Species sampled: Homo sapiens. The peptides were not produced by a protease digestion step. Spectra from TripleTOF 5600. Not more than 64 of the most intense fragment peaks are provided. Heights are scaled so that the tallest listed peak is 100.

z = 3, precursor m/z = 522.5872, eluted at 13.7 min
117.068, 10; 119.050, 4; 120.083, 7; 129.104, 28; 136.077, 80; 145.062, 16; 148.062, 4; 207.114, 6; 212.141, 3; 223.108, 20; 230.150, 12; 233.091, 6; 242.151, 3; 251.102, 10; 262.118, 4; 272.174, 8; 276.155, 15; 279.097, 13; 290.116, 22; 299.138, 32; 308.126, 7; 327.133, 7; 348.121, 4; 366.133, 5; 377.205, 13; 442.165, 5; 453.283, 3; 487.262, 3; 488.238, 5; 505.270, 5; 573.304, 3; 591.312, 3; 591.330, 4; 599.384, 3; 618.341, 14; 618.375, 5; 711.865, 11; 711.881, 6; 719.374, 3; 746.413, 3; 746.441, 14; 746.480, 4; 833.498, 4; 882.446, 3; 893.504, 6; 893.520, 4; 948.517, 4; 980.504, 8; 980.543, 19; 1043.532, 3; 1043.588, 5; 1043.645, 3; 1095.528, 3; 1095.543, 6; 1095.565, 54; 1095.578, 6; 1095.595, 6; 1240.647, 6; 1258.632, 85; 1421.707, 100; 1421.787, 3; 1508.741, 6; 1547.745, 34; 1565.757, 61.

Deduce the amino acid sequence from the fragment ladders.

For precursor m/z 522.5872 and charge 3+: neutral mass 1564.740 Da.

y series from the C-terminal end, starting value H2O + H+ (19.018):
y1 148.062: +129.044 = E
y2 276.155: +128.093 = K
y3 377.205: +101.050 = T
y4 505.270: +128.065 = Q
y5 618.341: +113.071 = L/I
y6 746.441: +128.100 = K
y7 893.504: +147.063 = F
y8 980.543: +87.039 = S
y9 1095.565: +115.022 = D
y10 1258.632: +163.067 = Y
y11 1421.707: +163.075 = Y
y12 1508.741: +87.034 = S
Going from the last y ion to the whole peptide (MH+): 57.01 = G

b ions in order from the N-terminus, measured from a proton (1.007):
b2 145.062: +144.055 = a gap that fits G + S (order open)
b3 308.126: +163.064 = Y

Peptide matched to the spectrum: GSYYDSFKLQTKE, computed mass 1564.741 Da. Caveat: nothing in these steps tells L from I.

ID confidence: 0.99
Assigned peaks: a2 at 117.07, immonium F at 120.08, immonium Y at 136.08, b2 at 145.06, y1 at 148.06, int. TK-H2O at 212.14, int. SY-CO at 223.11, int. TK at 230.15, int. SY-H2O at 233.09, int. LQ at 242.15, int. SY at 251.10, y2 at 276.16, int. YD at 279.10, b3-H2O at 290.12, int. YY-CO at 299.14, b3 at 308.13, int. YY at 327.13, int. YDS-H2O at 348.12, int. YDS at 366.13, y3 at 377.21, int. YYD at 442.17, y4-H2O at 487.26, y4-NH3 at 488.24, y4 at 505.27, y5 at 618.34, y6 at 746.44, y7 at 893.50, y8 at 980.54, y9 at 1095.57, y10-H2O at 1240.65, y10 at 1258.63, y11 at 1421.71, y12 at 1508.74, precursor at 1565.76